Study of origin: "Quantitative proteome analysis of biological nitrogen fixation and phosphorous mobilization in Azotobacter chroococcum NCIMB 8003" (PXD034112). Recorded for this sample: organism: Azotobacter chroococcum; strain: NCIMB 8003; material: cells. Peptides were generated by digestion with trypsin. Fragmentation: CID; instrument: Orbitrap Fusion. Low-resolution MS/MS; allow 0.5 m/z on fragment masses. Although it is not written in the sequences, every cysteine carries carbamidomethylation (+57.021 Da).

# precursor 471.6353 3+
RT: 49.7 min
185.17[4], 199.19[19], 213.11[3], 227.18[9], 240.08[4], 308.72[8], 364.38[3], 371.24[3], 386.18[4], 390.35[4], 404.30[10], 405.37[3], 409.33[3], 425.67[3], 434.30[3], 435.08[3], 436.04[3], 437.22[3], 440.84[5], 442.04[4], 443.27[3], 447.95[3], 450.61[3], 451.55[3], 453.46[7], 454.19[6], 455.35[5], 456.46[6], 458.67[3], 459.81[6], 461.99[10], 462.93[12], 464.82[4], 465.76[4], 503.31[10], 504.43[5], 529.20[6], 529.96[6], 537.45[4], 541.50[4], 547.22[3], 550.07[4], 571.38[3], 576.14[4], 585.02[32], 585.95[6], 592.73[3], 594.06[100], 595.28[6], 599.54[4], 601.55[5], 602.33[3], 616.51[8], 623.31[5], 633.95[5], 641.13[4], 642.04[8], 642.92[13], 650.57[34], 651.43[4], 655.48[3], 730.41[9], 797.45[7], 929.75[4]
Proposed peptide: LIEKIAELVKEK [0.99]
Mods: none; Chemical formula: C65H117N15O19; Precursor error: +13.5 ppm; Explained intensity: 49%; Backbone bonds with an ion: 6 of 11
Assignments:
404.30 y3
503.31 y4
308.72 y5^2+
594.06 y10^2+
650.57 y11^2+
227.18 b2
797.45 b7
633.95 b11^2+
585.02 y10-18^2+
199.19 a2
405.37 y3 13C